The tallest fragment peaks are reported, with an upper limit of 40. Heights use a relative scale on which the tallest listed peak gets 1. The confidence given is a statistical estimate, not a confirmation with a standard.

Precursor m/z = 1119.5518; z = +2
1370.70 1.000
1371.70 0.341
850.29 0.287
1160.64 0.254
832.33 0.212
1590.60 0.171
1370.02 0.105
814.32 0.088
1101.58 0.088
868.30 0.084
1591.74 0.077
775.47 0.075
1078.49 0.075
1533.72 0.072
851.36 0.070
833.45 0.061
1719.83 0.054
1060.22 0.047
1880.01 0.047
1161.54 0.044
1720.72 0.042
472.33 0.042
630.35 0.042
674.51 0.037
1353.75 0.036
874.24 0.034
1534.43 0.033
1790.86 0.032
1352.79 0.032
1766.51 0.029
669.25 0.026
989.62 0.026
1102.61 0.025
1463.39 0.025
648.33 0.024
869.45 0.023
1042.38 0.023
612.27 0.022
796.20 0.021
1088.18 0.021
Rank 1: SGTTTAEGYPIGNDVTSDLAIR (99%)
Modified residues: none; Theoretical neutral mass: 2237.0812 Da; Intensity explained: 79%; Bond coverage: 12 of 21; Source protein: ABC transporter substrate-binding protein (FXB42_09930, A0A5D0WKR7); Residues: 271-292; Order not shown by the fragments: S1-T5, P10-I11, G12-N13, S17-D18, A20-R22
Peak identities:
472.33,y4
630.35,b7-H2O
648.33,b7
674.51,y6
775.47,y7
796.20,y15++
850.29,b9-H2O
851.36,b9-H2O 13C
868.30,b9
869.45,b9 13C
874.24,y8
989.62,y9
1078.49,b11
1160.64,y11
1161.54,y11 13C
1352.79,y13-H2O
1353.75,y13-NH3
1370.70,y13
1371.70,y13 13C
1533.72,y14
1590.60,y15
1591.74,y15 13C
1719.83,y16
1720.72,y16 13C
1790.86,y17
1880.01,b19

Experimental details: Organisms in this study: Acetobacterium wieringae and Anaerotignum neopropionicum DSM 3847. Recorded for this sample: strain: Acetobacterium wieringae strain JM + Anaerotignum neopropionicum DSM 3847; material: cell pellet; treatment: carbon monoxide with 20 mM acetate; medium: basal medium with 1 mM formate, 0.1 g/L yeast extract, 20 mM acetate, CO/N2/CO2 (50:30:20) headspace; time: day 4; extract: SDS lysate, in-gel trypsin digest; fraction: gel slice 2. The proteins were cleaved with trypsin. Setup: LTQ Orbitrap, CID. MS2 resolution: low (0.5 m/z tolerance).